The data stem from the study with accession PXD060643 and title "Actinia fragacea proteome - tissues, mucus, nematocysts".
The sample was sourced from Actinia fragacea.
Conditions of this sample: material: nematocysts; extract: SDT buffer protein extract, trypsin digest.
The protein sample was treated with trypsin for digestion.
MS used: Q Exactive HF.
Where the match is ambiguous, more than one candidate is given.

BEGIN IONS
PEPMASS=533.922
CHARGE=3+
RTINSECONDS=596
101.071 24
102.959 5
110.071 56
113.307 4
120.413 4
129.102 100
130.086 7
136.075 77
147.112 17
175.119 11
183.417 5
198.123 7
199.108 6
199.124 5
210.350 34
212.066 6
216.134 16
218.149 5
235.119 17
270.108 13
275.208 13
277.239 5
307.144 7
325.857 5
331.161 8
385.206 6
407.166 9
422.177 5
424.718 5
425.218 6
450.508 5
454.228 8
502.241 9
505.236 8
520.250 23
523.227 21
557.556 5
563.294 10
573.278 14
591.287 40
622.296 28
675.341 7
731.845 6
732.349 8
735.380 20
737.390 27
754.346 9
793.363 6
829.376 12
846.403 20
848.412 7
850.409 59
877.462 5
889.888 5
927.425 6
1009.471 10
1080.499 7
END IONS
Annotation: y(1) +K (147.11), y(2) +K (275.21), y(6) (675.34), y(8) +GN (846.40), y(9) +Y (1009.47), y(9)^2 (505.24), y(10) +A (1080.50), y(14)^2 (731.85), b(2) +HP (235.12), b(4) +GD (407.17), b(5) +I (520.25), b(6) +A (591.29), b(7) +Y (754.35), y(1)-18 (129.10), y(1)-17 (130.09), y(8)-17 (829.38), b(5)-18 (502.24), b(6)-18 (573.28), b(8)-18 (793.36), a(6) (563.29), int(PGD) (270.11), int(PGDIA) (454.23), imm(H) (110.07), imm(Y) (136.08), y(14)^2 13C (732.35)
First choice: HPGDIAYGNNNGDKK
Probability correct: 0.99
Monoisotopic mass: 1598.7437 Da
Matched intensity: 58%